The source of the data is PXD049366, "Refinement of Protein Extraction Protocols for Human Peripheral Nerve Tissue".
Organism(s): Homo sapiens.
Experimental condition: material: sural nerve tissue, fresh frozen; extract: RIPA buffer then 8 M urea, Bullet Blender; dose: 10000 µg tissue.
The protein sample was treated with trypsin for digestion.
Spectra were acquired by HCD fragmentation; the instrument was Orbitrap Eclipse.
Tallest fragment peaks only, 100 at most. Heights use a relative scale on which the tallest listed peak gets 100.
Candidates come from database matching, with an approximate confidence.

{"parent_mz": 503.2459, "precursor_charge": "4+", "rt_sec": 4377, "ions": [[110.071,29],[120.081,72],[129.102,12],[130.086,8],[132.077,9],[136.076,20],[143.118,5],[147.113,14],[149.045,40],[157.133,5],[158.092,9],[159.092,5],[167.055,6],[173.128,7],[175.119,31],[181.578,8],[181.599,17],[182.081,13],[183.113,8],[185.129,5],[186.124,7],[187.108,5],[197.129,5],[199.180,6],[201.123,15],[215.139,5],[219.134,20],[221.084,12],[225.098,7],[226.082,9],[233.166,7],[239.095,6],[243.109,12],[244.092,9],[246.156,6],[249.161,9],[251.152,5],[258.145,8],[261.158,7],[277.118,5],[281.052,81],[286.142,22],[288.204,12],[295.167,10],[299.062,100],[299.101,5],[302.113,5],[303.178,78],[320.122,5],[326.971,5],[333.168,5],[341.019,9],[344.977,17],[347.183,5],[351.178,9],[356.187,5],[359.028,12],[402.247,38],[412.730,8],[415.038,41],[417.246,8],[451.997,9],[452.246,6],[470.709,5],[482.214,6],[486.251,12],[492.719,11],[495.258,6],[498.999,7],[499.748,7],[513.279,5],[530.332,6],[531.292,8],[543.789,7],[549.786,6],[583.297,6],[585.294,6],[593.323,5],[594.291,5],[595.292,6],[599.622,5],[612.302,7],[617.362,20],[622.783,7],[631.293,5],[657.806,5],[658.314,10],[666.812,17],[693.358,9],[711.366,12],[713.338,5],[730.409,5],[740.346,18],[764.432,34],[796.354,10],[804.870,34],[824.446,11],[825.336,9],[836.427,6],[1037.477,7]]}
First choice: NVHMNDNVLHSAFEVGAR
Estimated confidence: almost certain
Modifications: none
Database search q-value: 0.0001
Source protein: GDP-L-fucose synthase (GFUS, Q13630)
Location: 90-107
Protein's organism: Homo sapiens
Order not fixed by the main ion series: N1-V2, N5-N7
Peaks accounted for: 175.119 -> y1, 246.156 -> y2, 303.178 -> y3, 402.247 -> y4, 531.292 -> y5, 836.427 -> y8, 543.789 -> y10^2+, 593.323 -> y11^2+, 599.622 -> y16^3+, 351.178 -> b3, 482.214 -> b4, 825.336 -> b7, 1037.477 -> b9, 631.293 -> b11^2+, 666.812 -> b12^2+, 740.346 -> b13^2+, 804.870 -> b14^2+, 158.092 -> y1-17, 513.279 -> y5-18, 333.168 -> b3-18, 622.783 -> b11-17^2+, 657.806 -> b12-18^2+, 796.354 -> b14-17^2+, 186.124 -> a2, 286.142 -> int. EVG, 110.071 -> imm(H), 120.081 -> imm(F)